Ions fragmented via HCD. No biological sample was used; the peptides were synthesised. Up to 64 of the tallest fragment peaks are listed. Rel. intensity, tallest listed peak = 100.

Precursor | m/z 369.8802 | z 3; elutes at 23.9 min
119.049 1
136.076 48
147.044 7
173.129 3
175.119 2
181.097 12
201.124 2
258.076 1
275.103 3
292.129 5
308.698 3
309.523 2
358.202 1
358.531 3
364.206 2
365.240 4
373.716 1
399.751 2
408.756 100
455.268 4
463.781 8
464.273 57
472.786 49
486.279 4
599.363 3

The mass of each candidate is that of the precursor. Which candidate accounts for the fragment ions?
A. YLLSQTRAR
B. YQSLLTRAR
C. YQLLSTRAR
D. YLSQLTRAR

B

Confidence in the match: almost certain, 99%
Peak identities: Y immonium = 136.076; int SL-28 = 173.129; y1 = 175.119; int SL = 201.124; b2-17 = 275.103; b2 = 292.129; y5(2+) = 308.698; prec-17(3+) = 364.206; y6(2+) = 365.240; y7-18(2+) = 399.751; y7(2+) = 408.756; y8-18(2+) = 463.781; y8-17(2+) = 464.273; y8(2+) = 472.786; y4-17 = 486.279; y5-17 = 599.363